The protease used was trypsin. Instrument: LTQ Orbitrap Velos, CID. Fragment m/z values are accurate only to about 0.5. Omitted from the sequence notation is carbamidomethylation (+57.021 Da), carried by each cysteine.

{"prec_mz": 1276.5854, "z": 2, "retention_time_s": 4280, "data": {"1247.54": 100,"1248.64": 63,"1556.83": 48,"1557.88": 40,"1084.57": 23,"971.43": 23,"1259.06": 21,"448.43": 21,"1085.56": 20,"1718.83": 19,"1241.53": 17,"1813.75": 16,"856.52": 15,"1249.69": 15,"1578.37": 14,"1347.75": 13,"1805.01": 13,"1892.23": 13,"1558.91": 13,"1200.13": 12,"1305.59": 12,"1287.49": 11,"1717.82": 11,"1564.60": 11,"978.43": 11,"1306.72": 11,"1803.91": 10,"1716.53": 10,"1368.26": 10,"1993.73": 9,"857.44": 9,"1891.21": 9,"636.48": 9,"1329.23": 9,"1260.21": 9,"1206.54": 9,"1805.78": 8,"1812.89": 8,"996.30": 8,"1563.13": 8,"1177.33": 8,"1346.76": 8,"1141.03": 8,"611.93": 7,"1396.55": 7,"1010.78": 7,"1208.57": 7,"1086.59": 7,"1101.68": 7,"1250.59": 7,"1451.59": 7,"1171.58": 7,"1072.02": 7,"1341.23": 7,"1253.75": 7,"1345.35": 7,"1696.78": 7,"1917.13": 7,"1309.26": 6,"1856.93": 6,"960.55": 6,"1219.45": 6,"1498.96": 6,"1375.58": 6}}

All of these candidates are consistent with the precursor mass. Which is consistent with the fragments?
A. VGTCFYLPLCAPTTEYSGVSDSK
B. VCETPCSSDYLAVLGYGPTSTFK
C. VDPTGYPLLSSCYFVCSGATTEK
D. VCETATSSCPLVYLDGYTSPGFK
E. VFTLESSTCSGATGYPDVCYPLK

D

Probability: 99%
Labelled peaks:
mz,ion
448.43,y4
636.48,y6
856.52,y8
857.44,y8 M+1
971.43,y9
978.43,b9-H2O
996.30,b9
1084.57,y10
1085.56,y10 M+1
1206.54,b11
1247.54,y11
1248.64,y11 M+1
1287.49,b12-H2O
1305.59,b12
1306.72,b12 M+1
1346.76,y12
1556.83,y14
1557.88,y14 M+1
1696.78,b15
1803.91,y16
1805.01,y16 M+1